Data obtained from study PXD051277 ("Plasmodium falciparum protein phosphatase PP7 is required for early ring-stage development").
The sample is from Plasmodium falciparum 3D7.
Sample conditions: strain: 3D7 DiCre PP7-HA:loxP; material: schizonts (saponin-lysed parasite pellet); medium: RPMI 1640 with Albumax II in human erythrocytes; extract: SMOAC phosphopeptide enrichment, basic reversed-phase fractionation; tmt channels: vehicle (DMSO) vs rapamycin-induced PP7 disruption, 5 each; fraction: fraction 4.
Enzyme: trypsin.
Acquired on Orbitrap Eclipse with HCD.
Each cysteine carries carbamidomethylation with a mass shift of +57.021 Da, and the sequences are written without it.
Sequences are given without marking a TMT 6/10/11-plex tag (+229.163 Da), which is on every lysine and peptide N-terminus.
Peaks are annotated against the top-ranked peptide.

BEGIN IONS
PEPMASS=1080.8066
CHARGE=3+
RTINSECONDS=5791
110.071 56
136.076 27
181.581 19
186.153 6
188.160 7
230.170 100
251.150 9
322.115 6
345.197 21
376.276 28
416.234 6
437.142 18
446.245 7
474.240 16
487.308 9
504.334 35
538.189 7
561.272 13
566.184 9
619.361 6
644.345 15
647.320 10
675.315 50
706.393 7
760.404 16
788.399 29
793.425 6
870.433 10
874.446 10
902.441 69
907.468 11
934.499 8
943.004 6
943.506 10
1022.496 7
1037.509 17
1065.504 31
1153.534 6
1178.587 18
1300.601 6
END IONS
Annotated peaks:
376.28 y1
504.33 y2
619.36 y3
706.39 y4
793.43 y5
907.47 y6
1022.50 y7
1153.53 y8
1300.60 y9
345.20 b1
474.24 b2
561.27 b3
675.32 b4
788.40 b5
902.44 b6
1065.50 b7
1178.59 b8
487.31 y2-NH3
446.25 a2
647.32 a4
760.40 a5
874.45 a6
1037.51 a7
251.15 int LH
110.07 imm(H)
136.08 imm(Y)
230.17 intact tag
Rank 1: DESNLNYLHS(ph)DDEVFMDNSSDQK
Reliability: 99%
Other contenders: none found
Chemical formula: C127[13C]8H205N32[15N]2O54PS
Calculated monoisotopic mass: 3239.4008 Da
Cleavages seen: 17 of 22
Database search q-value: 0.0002
From protein: PH domain-containing protein (PF3D7_1141300, Q8IHV2)
Location: 217-239
Taxon: Plasmodium falciparum
Residues whose order the peaks leave open: H9-V14